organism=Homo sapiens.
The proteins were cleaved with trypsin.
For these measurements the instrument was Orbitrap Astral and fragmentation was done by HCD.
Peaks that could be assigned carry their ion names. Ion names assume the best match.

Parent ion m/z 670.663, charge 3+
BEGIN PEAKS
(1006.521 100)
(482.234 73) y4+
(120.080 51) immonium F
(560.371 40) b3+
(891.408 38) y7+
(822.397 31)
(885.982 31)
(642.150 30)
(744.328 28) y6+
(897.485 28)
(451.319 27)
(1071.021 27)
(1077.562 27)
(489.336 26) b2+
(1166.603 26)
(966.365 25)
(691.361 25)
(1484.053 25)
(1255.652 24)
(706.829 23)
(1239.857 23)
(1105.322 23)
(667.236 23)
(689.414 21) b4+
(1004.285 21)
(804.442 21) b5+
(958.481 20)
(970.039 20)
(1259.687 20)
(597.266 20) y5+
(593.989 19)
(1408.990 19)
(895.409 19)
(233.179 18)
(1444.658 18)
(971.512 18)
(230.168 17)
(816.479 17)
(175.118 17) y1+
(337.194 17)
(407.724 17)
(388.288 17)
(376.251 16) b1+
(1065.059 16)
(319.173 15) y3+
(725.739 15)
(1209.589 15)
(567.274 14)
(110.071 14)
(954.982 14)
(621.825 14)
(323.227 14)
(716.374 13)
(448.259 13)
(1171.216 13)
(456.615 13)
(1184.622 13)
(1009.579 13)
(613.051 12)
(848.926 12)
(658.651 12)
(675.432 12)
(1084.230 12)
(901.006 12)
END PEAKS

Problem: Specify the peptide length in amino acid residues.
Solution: 15 residues long.

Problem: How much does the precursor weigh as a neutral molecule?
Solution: Mass (neutral) 2008.967 Da, computed as (m/z − 1.00728) × 3.

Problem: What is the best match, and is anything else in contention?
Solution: (+304.21)-ALAEDSDIFFDYSGR (0.99)